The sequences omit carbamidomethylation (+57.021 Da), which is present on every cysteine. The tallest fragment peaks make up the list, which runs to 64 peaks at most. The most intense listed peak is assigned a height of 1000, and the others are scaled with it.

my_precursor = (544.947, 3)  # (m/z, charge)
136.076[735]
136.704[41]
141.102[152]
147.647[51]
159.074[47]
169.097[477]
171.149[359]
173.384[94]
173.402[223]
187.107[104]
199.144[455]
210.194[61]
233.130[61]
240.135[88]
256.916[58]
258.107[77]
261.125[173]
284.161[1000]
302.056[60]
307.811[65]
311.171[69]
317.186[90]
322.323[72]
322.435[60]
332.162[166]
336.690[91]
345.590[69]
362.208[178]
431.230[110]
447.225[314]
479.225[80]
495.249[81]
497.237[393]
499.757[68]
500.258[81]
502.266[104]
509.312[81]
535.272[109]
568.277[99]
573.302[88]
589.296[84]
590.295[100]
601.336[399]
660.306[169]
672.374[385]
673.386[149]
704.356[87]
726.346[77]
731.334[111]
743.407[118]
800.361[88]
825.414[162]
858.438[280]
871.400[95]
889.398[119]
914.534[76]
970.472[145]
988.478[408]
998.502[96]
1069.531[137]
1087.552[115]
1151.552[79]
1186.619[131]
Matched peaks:
* 187.107 = y2 +AP
* 284.161 = y3 +P
* 447.225 = y4 +Y
* 704.356 = y7 +SAV
* 199.144 = b2 +VV
* 362.208 = b3 +Y
* 601.336 = b6 +PAA
* 672.374 = b7 +A
* 743.407 = b8 +A
* 858.438 = b9 +D
* 1087.552 = b12 +ASA
* 1186.619 = b13 +V
* 169.097 = y2-H2O
* 998.502 = b11-H2O
* 1069.531 = b12-H2O
* 171.149 = a2
* 233.130 = internal-YP-CO
* 240.135 = internal-PAA
* 258.107 = internal-AAD
* 261.125 = internal-YP
* 311.171 = internal-PAAA
* 332.162 = internal-YPA
* 431.230 = internal-VYPA
* 497.237 = internal-PAAAAD
* 136.076 = imm. Y
Candidate sequences:
1. VVYPAAAADASAVYPAP: 0.99
Molecular formula: C76H113N17O23
Theoretical neutral mass: 1631.8195 Da
Matched intensity: 63%
Bonds covered: 11 of 16
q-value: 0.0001
Protein match: Leucine-specific-binding protein (livK, A0A0D8FQH3)
Position in protein: 405-421
Observed mass: 1631.819 Da
Residues whose order the peaks leave open: P4-A6, S11-A12, A16-P17

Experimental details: The sample was prepared from Ferrimicrobium acidiphilum DSM 19497. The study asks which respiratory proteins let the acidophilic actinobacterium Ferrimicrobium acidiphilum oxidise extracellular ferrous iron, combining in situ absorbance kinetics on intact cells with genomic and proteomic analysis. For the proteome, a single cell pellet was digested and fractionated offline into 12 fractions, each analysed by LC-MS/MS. Sample details: run type: fraction series; strain: DSM 19497; material: cells; fraction: basic reverse phase fraction 08. Proteins were cut into peptides with trypsin. The spectra come from Orbitrap Fusion, and fragmentation was by HCD.